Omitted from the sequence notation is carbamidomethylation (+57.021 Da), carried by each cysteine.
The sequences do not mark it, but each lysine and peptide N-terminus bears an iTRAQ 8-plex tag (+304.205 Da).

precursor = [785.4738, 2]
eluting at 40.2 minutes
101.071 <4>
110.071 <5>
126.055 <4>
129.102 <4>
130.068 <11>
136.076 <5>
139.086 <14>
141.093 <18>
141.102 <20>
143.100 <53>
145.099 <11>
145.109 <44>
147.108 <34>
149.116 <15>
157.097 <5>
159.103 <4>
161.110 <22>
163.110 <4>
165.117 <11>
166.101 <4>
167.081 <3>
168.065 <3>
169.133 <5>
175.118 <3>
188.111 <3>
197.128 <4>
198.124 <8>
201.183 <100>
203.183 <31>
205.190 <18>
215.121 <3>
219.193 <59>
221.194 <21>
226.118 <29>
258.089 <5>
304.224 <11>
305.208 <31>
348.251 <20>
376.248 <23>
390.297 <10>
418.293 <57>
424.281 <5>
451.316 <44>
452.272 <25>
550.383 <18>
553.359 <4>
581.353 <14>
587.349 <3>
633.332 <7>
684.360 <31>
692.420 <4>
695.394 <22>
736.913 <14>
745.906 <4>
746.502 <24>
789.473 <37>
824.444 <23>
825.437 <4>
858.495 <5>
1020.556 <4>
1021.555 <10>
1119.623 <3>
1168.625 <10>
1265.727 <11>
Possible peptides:
- LYNEPVVK (very high)
PTMs: only the fixed ones
Calculated mass: 1568.9388 Da
Precursor error: -3.6 ppm
Protein's organism: Drosophila melanogaster
Precursor neutral mass: 1568.933 Da
Marked peaks: 136.076: immonium Y | 305.208: tag ion | 390.297: a1 | 418.293: b1 | 451.316: y1 | 550.383: y2 | 553.359: a2 | 581.353: b2 | 695.394: b3 | 746.502: y4 | 824.444: b4 | 1020.556: b6 | 1119.623: b7

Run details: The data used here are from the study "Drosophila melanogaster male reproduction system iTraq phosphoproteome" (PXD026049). Organism(s): Drosophila melanogaster. Recorded for this sample: material: male reproductive system (testis, accessory gland, ejaculatory duct, ejaculatory bulb); extract: TiO2 phosphopeptide enrichment; mixed conditions: Wolbachia wMel-infected and uninfected males, 3 replicates each. Proteins were subjected to digestion with trypsin. Instrument used: Q Exactive HF. Fragmentation used: HCD.